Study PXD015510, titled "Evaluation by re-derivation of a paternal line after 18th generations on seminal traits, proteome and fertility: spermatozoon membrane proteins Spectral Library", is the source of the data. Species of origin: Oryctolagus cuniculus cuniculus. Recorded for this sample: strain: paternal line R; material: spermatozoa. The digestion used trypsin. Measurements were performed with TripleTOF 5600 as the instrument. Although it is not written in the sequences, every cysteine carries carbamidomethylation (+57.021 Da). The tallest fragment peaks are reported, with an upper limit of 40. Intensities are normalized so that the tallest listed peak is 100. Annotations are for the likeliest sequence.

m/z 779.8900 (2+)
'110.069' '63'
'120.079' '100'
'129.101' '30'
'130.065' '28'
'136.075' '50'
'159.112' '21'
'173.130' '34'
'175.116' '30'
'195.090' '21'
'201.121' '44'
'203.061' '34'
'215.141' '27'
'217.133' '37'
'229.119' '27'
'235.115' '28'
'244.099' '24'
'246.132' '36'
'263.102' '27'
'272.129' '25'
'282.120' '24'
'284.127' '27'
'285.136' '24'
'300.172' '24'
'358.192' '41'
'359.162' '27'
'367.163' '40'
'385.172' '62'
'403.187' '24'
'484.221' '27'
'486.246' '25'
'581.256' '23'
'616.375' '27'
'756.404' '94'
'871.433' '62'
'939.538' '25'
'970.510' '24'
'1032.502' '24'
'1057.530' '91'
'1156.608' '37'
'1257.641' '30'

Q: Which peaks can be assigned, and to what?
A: 175.116 (y1 +R) | 756.404 (y6) | 871.433 (y7 +D) | 970.510 (y8 +V) | 1057.530 (y9 +S) | 1156.608 (y10 +V) | 1257.641 (y11 +T) | 403.187 (b4) | 484.221 (y3-NH3) | 284.127 (b3-H2O) | 385.172 (b4-H2O) | 136.075 (imm Y)

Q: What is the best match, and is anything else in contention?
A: DSVTVSVDGVVYYR
ID confidence: 99%
Competing matches: none

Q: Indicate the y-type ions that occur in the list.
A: y1, y6, y7, y8, y9, y10 and y11.